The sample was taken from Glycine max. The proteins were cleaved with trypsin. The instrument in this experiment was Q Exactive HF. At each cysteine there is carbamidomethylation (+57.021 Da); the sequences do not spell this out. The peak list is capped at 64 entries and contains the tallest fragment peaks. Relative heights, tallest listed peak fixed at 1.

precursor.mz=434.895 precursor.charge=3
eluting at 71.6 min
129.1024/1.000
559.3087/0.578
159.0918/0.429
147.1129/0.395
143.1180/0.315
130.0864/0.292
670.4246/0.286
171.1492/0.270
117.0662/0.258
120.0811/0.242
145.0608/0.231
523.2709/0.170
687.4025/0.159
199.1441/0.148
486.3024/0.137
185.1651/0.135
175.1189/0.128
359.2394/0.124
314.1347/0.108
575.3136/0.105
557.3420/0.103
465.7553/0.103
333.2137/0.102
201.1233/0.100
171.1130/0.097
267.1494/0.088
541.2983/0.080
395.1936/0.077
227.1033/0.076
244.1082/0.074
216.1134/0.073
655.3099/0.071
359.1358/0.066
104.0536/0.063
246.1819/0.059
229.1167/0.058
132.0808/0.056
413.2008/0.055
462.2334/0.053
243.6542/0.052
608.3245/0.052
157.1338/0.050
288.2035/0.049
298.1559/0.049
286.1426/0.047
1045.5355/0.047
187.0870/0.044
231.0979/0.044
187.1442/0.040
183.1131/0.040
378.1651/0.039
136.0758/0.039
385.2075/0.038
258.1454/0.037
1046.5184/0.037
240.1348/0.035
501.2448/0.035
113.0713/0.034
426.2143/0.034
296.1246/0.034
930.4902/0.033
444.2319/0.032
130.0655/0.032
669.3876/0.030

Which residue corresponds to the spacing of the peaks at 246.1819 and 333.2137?
Observed difference: 87.0318. Matching residue: serine (S). Residue mass: 87.0320.

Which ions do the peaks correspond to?
147.1129 y1 +K; 246.1819 y2 +V; 333.2137 y3 +S; 559.3087 y5 +PE; 687.4025 y6 +K; 465.7553 y8 2+ +GW; 1045.5355 y9 +D; 523.2709 y9 2+; 608.3245 y11 2+ +GL; 145.0608 b2 +SG; 258.1454 b3 +L; 129.1024 y1-H2O; 130.0864 y1-NH3; 541.2983 y5-H2O; 669.3876 y6-H2O; 240.1348 b3-H2O; 117.0662 a2; 286.1426 int. GLD; 296.1246 int. PES-H2O; 314.1347 int. PES; 359.1358 int. DGW; 413.2008 int. PESV; 159.0918 immonium W

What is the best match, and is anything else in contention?
SGLDGWKPESVK, confident, 99%

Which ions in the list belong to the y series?
y1, y2, y3, y5, y6, y8, y9 and y11.

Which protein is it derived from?
Embryo-specific protein ATS3B (LOC100305495, I1NGL9), residues 121 to 132 (not unique: other genes encoding it, 2).

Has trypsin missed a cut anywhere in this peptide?
No, none.